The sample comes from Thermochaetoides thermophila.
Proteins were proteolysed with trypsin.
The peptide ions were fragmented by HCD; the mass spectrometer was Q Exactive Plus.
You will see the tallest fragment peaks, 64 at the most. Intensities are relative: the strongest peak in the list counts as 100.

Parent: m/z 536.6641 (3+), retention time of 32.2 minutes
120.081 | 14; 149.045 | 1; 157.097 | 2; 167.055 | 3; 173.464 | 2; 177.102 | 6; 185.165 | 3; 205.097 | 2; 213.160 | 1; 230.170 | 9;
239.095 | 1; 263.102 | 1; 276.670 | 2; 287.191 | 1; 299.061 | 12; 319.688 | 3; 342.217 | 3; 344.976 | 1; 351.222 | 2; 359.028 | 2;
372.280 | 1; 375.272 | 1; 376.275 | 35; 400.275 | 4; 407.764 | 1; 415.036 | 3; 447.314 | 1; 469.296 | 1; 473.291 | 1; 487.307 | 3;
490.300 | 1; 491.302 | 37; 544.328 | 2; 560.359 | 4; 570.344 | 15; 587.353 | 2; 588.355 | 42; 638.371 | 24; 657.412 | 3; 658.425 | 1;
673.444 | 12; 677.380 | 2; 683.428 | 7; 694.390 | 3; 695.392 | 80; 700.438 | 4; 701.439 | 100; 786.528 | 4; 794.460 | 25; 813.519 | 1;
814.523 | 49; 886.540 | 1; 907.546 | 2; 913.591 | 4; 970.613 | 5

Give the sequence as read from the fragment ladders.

The precursor m/z of 536.6641 at charge 3+ translates to a neutral mass of 1606.970 Da.

Here is the y series, read from the C-terminus and starting from water plus a proton (19.018):
y1 376.275: +357.257 = K(+229.16)
y2 491.302: +115.027 = D
y3 638.371: +147.069 = F
y4 695.392: +57.021 = G
y5 794.460: +99.068 = V
y6 907.546: +113.086 = L/I
Last y -> MH+ (whole peptide): 700.43 = a gap of unknown composition

b series read N-terminus first; origin at a proton (1.007):
b1 287.191: +286.184 = G with the terminal +229.16
b2 400.275: +113.084 = L/I
b3 487.307: +87.032 = S
b4 588.355: +101.048 = T
b5 701.439: +113.084 = L/I
b6 814.523: +113.084 = L/I
b7 913.591: +99.068 = V
b8 970.613: +57.022 = G
Last b ion to MH+ minus water: 619.35 = a gap of unknown composition

Sequence matched: [+229.1629]-GISTLIVGFDK[+229.1629] (theoretical mass 1606.970 Da). Caveat: nothing in these steps tells L from I.

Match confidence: 99%
Labelled peaks: 120.081 [Imm-F]; 157.097 [internal-VG]; 177.102 [internal-GF-CO]; 185.165 [internal-IV-CO]; 205.097 [internal-GF]; 213.160 [internal-IV]; 230.170 [intact tag]; 263.102 [internal-FD]; 287.191 [b1]; 319.688 [y3++]; 372.280 [a2]; 376.275 [y1]; 400.275 [b2]; 469.296 [b3-H2O]; 473.291 [y2-H2O]; 487.307 [b3]; 491.302 [y2]; 560.359 [a4]; 570.344 [b4-H2O]; 588.355 [b4]; 638.371 [y3]; 673.444 [a5]; 677.380 [y4-H2O]; 683.428 [b5-H2O]; 695.392 [y4]; 701.439 [b5]; 786.528 [a6]; 794.460 [y5]; 814.523 [b6]; 907.546 [y6]; 913.591 [b7]; 970.613 [b8]